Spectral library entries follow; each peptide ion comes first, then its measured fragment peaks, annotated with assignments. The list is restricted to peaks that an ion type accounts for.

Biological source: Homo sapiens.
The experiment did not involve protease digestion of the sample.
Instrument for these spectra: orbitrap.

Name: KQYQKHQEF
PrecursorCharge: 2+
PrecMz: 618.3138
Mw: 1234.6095
peakList:
- mz: 110.070
  intensity: 30.3
  annotation: "H immonium"
- mz: 136.075
  intensity: 9.1
  annotation: "Y immonium"
- mz: 166.086
  intensity: 17.3
  annotation: "y1"
- mz: 240.133
  intensity: 17.5
  annotation: "b2-NH3"
- mz: 405.176
  intensity: 15.7
  annotation: "y3-H2O"
- mz: 560.241
  intensity: 13.5
  annotation: "y4"
- mz: 688.347
  intensity: 12.2
  annotation: "y5"
- mz: 795.433
  intensity: 13.7
  annotation: "b6-H2O"
- mz: 979.448
  intensity: 24.2
  annotation: "y7"
- mz: 1235.618
  intensity: 100.0
  annotation: "prec"
Posterior probability: 99%

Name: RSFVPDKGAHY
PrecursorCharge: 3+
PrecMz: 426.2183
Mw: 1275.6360
peakList:
- mz: 110.071
  intensity: 47.1
  annotation: "H immonium"
- mz: 112.087
  intensity: 7.8
  annotation: "R-NH3 immonium"
- mz: 120.081
  intensity: 21.4
  annotation: "F immonium"
- mz: 136.075
  intensity: 82.2
  annotation: "Y immonium"
- mz: 182.081
  intensity: 59.7
  annotation: "y1"
- mz: 185.092
  intensity: 23.5
  annotation: "PD-CO internal"
- mz: 213.086
  intensity: 15.5
  annotation: "PD internal"
- mz: 244.140
  intensity: 5.2
  annotation: "b2"
- mz: 266.122
  intensity: 10.0
  annotation: "GAH internal"
- mz: 279.637
  intensity: 2.8
  annotation: "y5-NH3²⁺"
- mz: 301.130
  intensity: 2.4
  annotation: "y2-H2O"
- mz: 319.141
  intensity: 24.3
  annotation: "y2"
- mz: 363.213
  intensity: 21.9
  annotation: "a3"
- mz: 374.186
  intensity: 2.6
  annotation: "b3-NH3"
- mz: 391.208
  intensity: 100.0
  annotation: "b3"
- mz: 447.198
  intensity: 21.9
  annotation: "y4"
- mz: 462.281
  intensity: 58.1
  annotation: "a4"
- mz: 479.759
  intensity: 2.9
  annotation: "b9²⁺"
- mz: 490.275
  intensity: 69.5
  annotation: "b4"
- mz: 575.290
  intensity: 19.8
  annotation: "y5"
- mz: 606.300
  intensity: 20.4
  annotation: "PDKGAH internal"
- mz: 690.318
  intensity: 20.5
  annotation: "y6"
- mz: 702.356
  intensity: 15.7
  annotation: "b6"
- mz: 769.366
  intensity: 3.2
  annotation: "y7-H2O"
- mz: 787.374
  intensity: 45.7
  annotation: "y7"
- mz: 1067.567
  intensity: 25.0
  annotation: "a10"
- mz: 1095.557
  intensity: 19.4
  annotation: "b10"
Posterior probability: 99%

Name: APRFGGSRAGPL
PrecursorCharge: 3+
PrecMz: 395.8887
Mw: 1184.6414
peakList:
- mz: 86.097
  intensity: 15.9
  annotation: "L/I immonium"
- mz: 120.081
  intensity: 66.7
  annotation: "F immonium"
- mz: 141.102
  intensity: 1.7
  annotation: "a2"
- mz: 229.155
  intensity: 3.8
  annotation: "y2"
- mz: 254.161
  intensity: 1.4
  annotation: "PR internal"
- mz: 450.741
  intensity: 2.0
  annotation: "b9²⁺"
- mz: 548.803
  intensity: 1.4
  annotation: "y11-H2O²⁺"
- mz: 549.295
  intensity: 1.7
  annotation: "y11-NH3²⁺"
- mz: 600.347
  intensity: 1.5
  annotation: "y6"
- mz: 657.360
  intensity: 1.5
  annotation: "y7"
- mz: 714.388
  intensity: 1.4
  annotation: "y8"
- mz: 829.441
  intensity: 5.9
  annotation: "b8"
- mz: 861.455
  intensity: 2.2
  annotation: "y9"
- mz: 929.506
  intensity: 22.8
  annotation: "a10"
- mz: 939.488
  intensity: 2.8
  annotation: "b10-H2O"
- mz: 957.499
  intensity: 100.0
  annotation: "b10"
- mz: 1054.551
  intensity: 3.4
  annotation: "b11"
- mz: 1114.611
  intensity: 65.1
  annotation: "y11"
- mz: 1185.641
  intensity: 10.7
  annotation: "prec"
Posterior probability: 99%

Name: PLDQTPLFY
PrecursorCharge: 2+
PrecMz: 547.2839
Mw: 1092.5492
peakList:
- mz: 86.097
  intensity: 22.2
  annotation: "L/I immonium"
- mz: 101.071
  intensity: 1.8
  annotation: "Q immonium"
- mz: 120.081
  intensity: 100.0
  annotation: "F immonium"
- mz: 136.076
  intensity: 31.9
  annotation: "Y immonium"
- mz: 182.081
  intensity: 41.1
  annotation: "y1"
- mz: 183.149
  intensity: 10.7
  annotation: "a2"
- mz: 211.145
  intensity: 9.9
  annotation: "b2"
- mz: 244.093
  intensity: 1.7
  annotation: "DQ internal"
- mz: 312.191
  intensity: 1.4
  annotation: "TPL internal"
- mz: 326.171
  intensity: 12.0
  annotation: "b3"
- mz: 327.129
  intensity: 2.9
  annotation: "DQT-H2O internal"
- mz: 329.149
  intensity: 18.3
  annotation: "y2"
- mz: 345.139
  intensity: 1.3
  annotation: "DQT internal"
- mz: 358.212
  intensity: 3.3
  annotation: "PLF internal"
- mz: 454.227
  intensity: 8.6
  annotation: "b4"
- mz: 527.282
  intensity: 1.6
  annotation: "a5"
- mz: 537.269
  intensity: 16.0
  annotation: "b5-H2O"
- mz: 555.278
  intensity: 26.2
  annotation: "b5"
- mz: 634.316
  intensity: 3.6
  annotation: "b6-H2O"
- mz: 652.326
  intensity: 5.1
  annotation: "b6"
- mz: 747.405
  intensity: 10.2
  annotation: "b7-H2O"
- mz: 765.411
  intensity: 12.0
  annotation: "b7"
Posterior probability: 99%